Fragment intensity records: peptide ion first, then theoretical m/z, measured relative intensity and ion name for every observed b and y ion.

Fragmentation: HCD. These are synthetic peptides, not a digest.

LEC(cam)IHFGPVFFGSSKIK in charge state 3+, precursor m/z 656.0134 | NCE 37
- 147.113, 68% (y_1)
- 243.134, 48% (b_2)
- 260.197, 13% (y_2)
- 383.727, 10% (y_7 2+)
- 403.165, 31% (b_3)
- 477.729, 11% (b_8 2+)
- 562.356, 16% (y_5)
- 619.377, 100% (y_6)
- 653.308, 42% (b_5)
- 766.446, 67% (y_7)
- 800.376, 13% (b_6)
- 857.397, 60% (b_7)
- 913.514, 39% (y_8)
- 1053.519, 41% (b_9)
- 1166.657, 16% (y_11)
- 1313.725, 12% (y_12)

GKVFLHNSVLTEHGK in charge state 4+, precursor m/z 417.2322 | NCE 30
- 147.113, 25% (y_1)
- 171.100, 13% (y_3 2+)
- 186.124, 51% (b_2)
- 204.134, 25% (y_2)
- 285.192, 18% (b_3)
- 286.145, 18% (y_5 2+)
- 341.193, 60% (y_3)
- 342.687, 20% (y_6 2+)
- 398.727, 23% (b_7 2+)
- 412.223, 9% (y_11 3+)
- 435.738, 9% (y_8 2+)
- 442.243, 35% (b_8 2+)
- 470.236, 28% (y_4)
- 491.777, 11% (b_9 2+)
- 492.759, 9% (y_9 2+)
- 494.268, 11% (y_13 3+)
- 545.345, 12% (b_5)
- 561.289, 39% (y_10 2+)
- 571.283, 100% (y_5)
- 617.831, 20% (y_11 2+)
- 684.367, 67% (y_6)
- 691.365, 22% (y_12 2+)
- 783.436, 11% (y_7)
- 883.478, 10% (b_8)
- 984.511, 11% (y_9)

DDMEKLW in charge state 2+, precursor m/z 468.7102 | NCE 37
- 205.097, 95% (y_1)
- 231.061, 100% (b_2)
- 318.181, 78% (y_2)
- 353.683, 3% (y_5 2+)
- 362.102, 17% (b_3)
- 446.276, 64% (y_3)
- 491.144, 8% (b_4)
- 575.319, 51% (y_4)
- 706.359, 8% (y_5)
- 732.323, 12% (b_6)

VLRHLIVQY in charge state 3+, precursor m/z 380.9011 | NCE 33
- 182.081, 47% (y_1)
- 253.664, 8% (b_4 2+)
- 310.206, 54% (b_5 2+)
- 366.748, 25% (b_6 2+)
- 369.261, 11% (b_3)
- 416.282, 7% (b_7 2+)
- 506.320, 66% (b_4)
- 619.404, 100% (b_5)
- 732.488, 43% (b_6)
- 831.556, 8% (b_7)

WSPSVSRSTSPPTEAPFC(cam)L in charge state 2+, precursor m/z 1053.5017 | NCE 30
- 274.119, 18% (b_2)
- 292.133, 100% (y_2)
- 439.201, 14% (y_3)
- 536.254, 100% (y_4)
- 538.262, 4% (b_10 2+)
- 607.291, 28% (y_5)
- 635.315, 2% (b_12 2+)
- 750.360, 1% (b_14 2+)
- 785.878, 4% (b_15 2+)
- 800.405, 5% (b_7)
- 834.405, 2% (b_16 2+)
- 887.437, 2% (b_8)
- 907.939, 2% (b_17 2+)
- 916.946, 2% (y_17 2+)
- 934.434, 4% (y_8)
- 988.485, 8% (b_9)
- 1031.487, 63% (y_9)
- 1075.517, 39% (b_10)
- 1118.519, 2% (y_10)
- 1172.569, 3% (b_11)
- 1269.622, 5% (b_12)
- 1370.670, 7% (b_13)
- 1499.713, 43% (b_14)
- 1549.732, 7% (y_14)
- 1570.750, 49% (b_15)
- 1648.800, 1% (y_15)
- 1735.832, 1% (y_16)
- 1814.871, 3% (b_17)
- 1832.885, 2% (y_17)

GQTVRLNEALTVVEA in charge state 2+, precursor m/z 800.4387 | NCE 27
- 186.087, 16% (b_2)
- 219.098, 22% (y_2)
- 318.166, 33% (y_3)
- 485.259, 29% (b_9 2+)
- 541.801, 28% (b_10 2+)
- 592.325, 100% (b_11 2+)
- 641.859, 25% (b_12 2+)
- 769.432, 12% (b_7)
- 898.474, 19% (b_8)
- 969.511, 27% (b_9)
- 1082.595, 47% (b_10)
- 1183.643, 49% (b_11)
- 1282.711, 69% (b_12)
- 1381.780, 44% (b_13)

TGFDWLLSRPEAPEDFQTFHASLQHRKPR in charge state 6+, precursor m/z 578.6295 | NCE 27
- 159.076, 21% (b_2)
- 175.119, 3% (y_1)
- 272.172, 8% (y_2)
- 278.688, 1% (y_4 2+)
- 306.145, 15% (b_3)
- 347.217, 2% (y_5 2+)
- 400.267, 2% (y_3)
- 410.571, 17% (y_10 3+)
- 411.246, 6% (y_6 2+)
- 421.172, 52% (b_4)
- 459.593, 11% (y_11 3+)
- 493.276, 20% (y_12 3+)
- 511.304, 12% (y_8 2+)
- 535.962, 23% (y_13 3+)
- 538.780, 8% (b_9 2+)
- 546.823, 36% (y_9 2+)
- 584.985, 58% (y_14 3+)
- 587.306, 1% (b_10 2+)
- 607.251, 64% (b_5)
- 615.352, 52% (y_10 2+)
- 623.327, 100% (y_15 3+)
- 651.828, 12% (b_11 2+)
- 666.342, 37% (y_16 3+)
- 687.346, 34% (b_12 2+)
- 688.887, 52% (y_11 2+)
- 698.692, 45% (y_17 3+)
- 720.335, 31% (b_6)
- 739.410, 43% (y_12 2+)
- 797.737, 4% (y_20 3+)
- 803.440, 14% (y_13 2+)
- 833.419, 3% (b_7)
- 876.974, 4% (y_14 2+)
- 878.781, 2% (y_22 3+)
- 934.487, 5% (y_15 2+)
- 995.471, 9% (b_17 2+)
- 999.009, 2% (y_16 2+)
- 1047.535, 3% (y_17 2+)
- 1076.552, 8% (b_9)
- 1373.685, 1% (b_12)

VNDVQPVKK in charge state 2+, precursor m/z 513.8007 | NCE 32
- 147.113, 43% (y_1)
- 214.119, 48% (b_2)
- 275.208, 22% (y_2)
- 329.146, 71% (b_3)
- 407.245, 14% (y_7 2+)
- 428.214, 13% (b_4)
- 464.267, 63% (y_8 2+)
- 471.329, 83% (y_4)
- 599.388, 21% (y_5)
- 698.456, 43% (y_6)
- 813.483, 100% (y_7)
- 927.526, 48% (y_8)

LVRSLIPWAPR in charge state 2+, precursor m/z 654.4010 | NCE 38
- 175.119, 29% (y_1)
- 213.160, 13% (b_2)
- 272.172, 29% (y_2)
- 341.734, 1% (b_6 2+)
- 343.209, 9% (y_3)
- 369.261, 22% (b_3)
- 390.261, 11% (b_7 2+)
- 456.293, 8% (b_4)
- 483.300, 2% (b_8 2+)
- 529.288, 7% (y_4)
- 548.325, 13% (y_9 2+)
- 569.377, 19% (b_5)
- 597.859, 7% (y_10 2+)
- 626.341, 100% (y_5)
- 682.461, 54% (b_6)
- 739.425, 20% (y_6)
- 779.514, 1% (b_7)
- 852.509, 18% (y_7)
- 939.541, 55% (y_8)
- 965.593, 18% (b_8)
- 1036.630, 38% (b_9)
- 1133.683, 4% (b_10)

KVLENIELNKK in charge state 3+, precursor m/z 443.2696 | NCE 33
- 147.113, 19% (y_1)
- 195.129, 1% (y_3 2+)
- 228.171, 7% (b_2)
- 235.652, 1% (b_4 2+)
- 251.671, 8% (y_4 2+)
- 275.208, 42% (y_2)
- 292.674, 1% (b_5 2+)
- 316.192, 4% (y_5 2+)
- 341.255, 23% (b_3)
- 372.734, 6% (y_6 2+)
- 389.251, 53% (y_3)
- 429.756, 4% (y_7 2+)
- 470.297, 29% (b_4)
- 494.277, 5% (y_8 2+)
- 502.335, 97% (y_4)
- 550.819, 11% (y_9 2+)
- 584.340, 45% (b_5)
- 591.348, 1% (b_10 2+)
- 600.353, 7% (y_10 2+)
- 631.377, 100% (y_5)
- 697.424, 18% (b_6)
- 744.461, 13% (y_6)
- 826.467, 3% (b_7)
- 858.504, 13% (y_7)
- 987.547, 11% (y_8)
- 1100.631, 1% (y_9)

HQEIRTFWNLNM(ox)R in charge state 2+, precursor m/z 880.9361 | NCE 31
- 175.119, 100% (y_1)
- 266.125, 85% (b_2)
- 395.167, 48% (b_3)
- 508.251, 29% (b_4)
- 606.799, 30% (b_9 2+)
- 664.353, 38% (b_5)
- 683.856, 68% (y_10 2+)
- 720.363, 56% (b_11 2+)
- 748.377, 27% (y_11 2+)
- 1212.591, 32% (b_9)
- 1325.675, 33% (b_10)

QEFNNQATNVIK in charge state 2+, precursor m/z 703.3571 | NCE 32
- 147.113, 100% (y_1)
- 258.108, 50% (b_2)
- 260.197, 59% (y_2)
- 359.265, 34% (y_3)
- 473.308, 31% (y_4)
- 574.356, 57% (y_5)
- 645.393, 68% (y_6)
- 773.452, 28% (y_7)
- 887.495, 56% (y_8)
- 1001.537, 48% (y_9)
- 1148.606, 59% (y_10)

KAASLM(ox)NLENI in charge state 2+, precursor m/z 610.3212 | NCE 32
- 132.102, 31% (y_1)
- 200.139, 41% (b_2)
- 246.145, 90% (y_2)
- 271.176, 21% (b_3)
- 309.668, 22% (b_6 2+)
- 358.208, 7% (b_4)
- 366.689, 35% (b_7 2+)
- 423.231, 19% (b_8 2+)
- 471.293, 30% (b_5)
- 487.752, 5% (b_9 2+)
- 602.314, 2% (y_5)
- 618.328, 44% (b_6)
- 732.371, 100% (b_7)
- 845.455, 57% (b_8)
- 974.498, 65% (b_9)
- 1088.541, 23% (b_10)